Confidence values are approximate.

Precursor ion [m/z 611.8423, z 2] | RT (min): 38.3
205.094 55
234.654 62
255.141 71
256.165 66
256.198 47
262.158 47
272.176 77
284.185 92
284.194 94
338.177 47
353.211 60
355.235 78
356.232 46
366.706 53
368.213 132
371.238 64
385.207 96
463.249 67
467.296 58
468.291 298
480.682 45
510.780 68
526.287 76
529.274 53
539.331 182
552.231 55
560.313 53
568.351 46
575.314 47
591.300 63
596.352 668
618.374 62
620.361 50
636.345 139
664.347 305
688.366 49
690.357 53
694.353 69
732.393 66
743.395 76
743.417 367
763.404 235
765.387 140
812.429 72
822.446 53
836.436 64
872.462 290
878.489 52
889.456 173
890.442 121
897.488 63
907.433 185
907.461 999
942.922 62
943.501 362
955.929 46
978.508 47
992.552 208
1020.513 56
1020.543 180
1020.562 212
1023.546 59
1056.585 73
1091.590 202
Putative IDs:
1. AALAAHEVSGLAL	0.99
Modifications: none
Elemental formula: C54H91N15O17
Precursor mass error: -1.4 ppm
Matched intensity: 33%
Cleavages seen: 6 of 12
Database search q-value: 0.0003
From protein: Hot dog superfamily thioesterase (CCNA_00361, A0A0H3C3E4)
Location: 303-315
Neutral mass: 1221.670 Da
Fragment matches: b3 = 256.165, y4-H2O = 355.235, b11++ = 510.780, a7 = 636.345, b7 = 664.347, b8 = 763.404, y9-H2O = 878.489, b10-H2O = 889.456, b10 = 907.461, a11 = 992.552, b11 = 1020.543, b12 = 1091.590

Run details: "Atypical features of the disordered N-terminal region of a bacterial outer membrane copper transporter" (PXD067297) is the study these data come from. Taxonomy: Caulobacter vibrioides NA1000. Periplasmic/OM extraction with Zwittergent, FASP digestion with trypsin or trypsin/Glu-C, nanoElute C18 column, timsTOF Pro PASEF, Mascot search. Recorded for this sample: strain: NA1000; medium: PYE. Protein cleavage by trypsin. Instrument of acquisition: timsTOF Pro.